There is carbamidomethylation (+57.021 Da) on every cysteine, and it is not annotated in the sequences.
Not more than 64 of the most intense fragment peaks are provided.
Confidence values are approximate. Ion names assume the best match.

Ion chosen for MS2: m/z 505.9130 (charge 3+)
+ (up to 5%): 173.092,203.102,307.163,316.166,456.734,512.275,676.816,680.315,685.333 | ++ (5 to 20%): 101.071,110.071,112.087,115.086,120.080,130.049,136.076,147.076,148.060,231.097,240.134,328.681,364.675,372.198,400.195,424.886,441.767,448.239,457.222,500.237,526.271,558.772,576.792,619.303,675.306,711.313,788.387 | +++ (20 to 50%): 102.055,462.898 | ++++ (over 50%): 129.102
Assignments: 148.060 y1+; 675.306 y6+; 788.387 y7+; 558.772 y10++; 680.315 y12++; 400.195 b3+; 307.163 b5++; 364.675 b6++; 456.734 b8++; 130.049 y1-H2O+; 711.313 b6-NH3+; 526.271 b9-NH3++; 619.303 b11-NH3++; 372.198 a3+; 500.237 p-NH3+++; 102.055 imm. E; 112.087 imm. R-NH3
Suggested sequence: RNEGRDLAREGNE, probability 99%
PTMs: none | Molecular formula: C58H98N24O24 | Calculated mass: 1514.7186 Da | Error: -0.9 ppm | Cleavages seen: 7 of 12 | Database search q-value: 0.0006 | Neutral mass: 1514.717 Da | Order not shown by the fragments: N2-E3, G4-R5, R9-N12

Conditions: organism=Medicago x varia. Peptides from in vitro digestion extracted as in published meat-digestion protocol; identification by high-resolution LC-MS/MS (LTQ Orbitrap Velos, Q Exactive HF), label-free quantitation of peptidomic and proteomic data. The peptides were measured without protease digestion.